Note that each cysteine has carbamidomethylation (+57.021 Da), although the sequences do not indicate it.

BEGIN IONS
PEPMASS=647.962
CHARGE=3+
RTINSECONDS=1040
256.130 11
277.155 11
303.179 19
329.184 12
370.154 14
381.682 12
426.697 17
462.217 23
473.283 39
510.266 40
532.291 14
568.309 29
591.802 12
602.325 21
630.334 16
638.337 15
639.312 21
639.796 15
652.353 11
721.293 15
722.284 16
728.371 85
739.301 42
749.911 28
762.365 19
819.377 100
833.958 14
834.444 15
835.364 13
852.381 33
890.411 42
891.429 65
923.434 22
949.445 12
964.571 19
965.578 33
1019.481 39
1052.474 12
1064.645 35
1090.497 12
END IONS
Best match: QHGSEEALAEAGCEGLAGR (0.99)
Formula: C77H124N26O31S
Monoisotopic mass: 1940.8647 Da
Matched intensity: 46%
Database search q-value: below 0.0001
Species: Myxococcus xanthus
Peak identities: 819.377 is y8 | 739.301 is b7 | 890.411 is y9 | 473.283 is y5 | 852.381 is b8 | 462.217 is b9++ | 923.434 is b9 | 602.325 is y6 | 303.179 is y3 | 762.365 is y7 | 426.697 is b8++ | 722.284 is b7-NH3 | 721.293 is b7-H2O | 370.154 is b7++ | 835.364 is b8-NH3 | 1052.474 is b10 | 1090.497 is y11 | 381.682 is y7++

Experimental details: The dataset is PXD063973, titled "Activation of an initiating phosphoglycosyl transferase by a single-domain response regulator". The sample material stems from Myxococcus xanthus DK 1622. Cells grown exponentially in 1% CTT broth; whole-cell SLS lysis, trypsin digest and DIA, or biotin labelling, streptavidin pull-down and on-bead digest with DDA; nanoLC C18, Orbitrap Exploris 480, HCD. Recorded for this sample: strain: DK1622 background; material: cells. Proteolysis: trypsin. Spectra from Orbitrap Exploris 480, fragmentation method HCD.